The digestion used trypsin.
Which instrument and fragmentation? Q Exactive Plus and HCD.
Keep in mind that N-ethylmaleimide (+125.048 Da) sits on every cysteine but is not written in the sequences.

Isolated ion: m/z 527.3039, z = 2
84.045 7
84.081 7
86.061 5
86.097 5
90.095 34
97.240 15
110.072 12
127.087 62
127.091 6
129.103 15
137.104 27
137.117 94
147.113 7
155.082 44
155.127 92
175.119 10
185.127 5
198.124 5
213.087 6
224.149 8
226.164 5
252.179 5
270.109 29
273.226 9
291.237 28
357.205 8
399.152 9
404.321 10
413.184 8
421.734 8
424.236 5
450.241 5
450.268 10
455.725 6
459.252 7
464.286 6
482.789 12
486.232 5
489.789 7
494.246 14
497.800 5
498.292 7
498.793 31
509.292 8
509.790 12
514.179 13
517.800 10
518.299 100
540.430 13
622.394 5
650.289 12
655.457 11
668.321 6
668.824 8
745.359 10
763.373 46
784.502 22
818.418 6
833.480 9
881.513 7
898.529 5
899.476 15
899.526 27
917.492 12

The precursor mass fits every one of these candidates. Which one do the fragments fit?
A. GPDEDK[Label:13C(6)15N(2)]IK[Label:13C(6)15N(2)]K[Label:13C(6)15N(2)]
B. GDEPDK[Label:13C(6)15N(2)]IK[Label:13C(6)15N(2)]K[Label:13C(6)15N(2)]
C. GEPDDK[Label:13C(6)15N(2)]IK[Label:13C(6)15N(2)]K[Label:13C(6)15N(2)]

GPDEDK[Label:13C(6)15N(2)]IK[Label:13C(6)15N(2)]K[Label:13C(6)15N(2)], option A. Count of matched b and y ions: 17 for A, 12 for B and 12 for C.

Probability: 99%
Peak labels: 84.045 is imm(E-H2O) | 86.097 is imm(L/I) | 127.087 is a2 | 137.117 is y1-H2O | 155.082 is b2 | 155.127 is y1 | 213.087 is PD internal | 270.109 is b3 | 273.226 is y2-H2O | 291.237 is y2 | 399.152 is b4 | 404.321 is y3 | 450.241 is b8²⁺ | 450.268 is y7²⁺ | 489.789 is y8-H2O²⁺ | 498.793 is y8²⁺ | 514.179 is b5 | 518.299 is p-H2O²⁺ | 540.430 is y4 | 650.289 is b6 | 655.457 is y5 | 745.359 is b7-H2O | 763.373 is b7 | 784.502 is y6 | 881.513 is y7-H2O | 899.476 is b8 | 899.526 is y7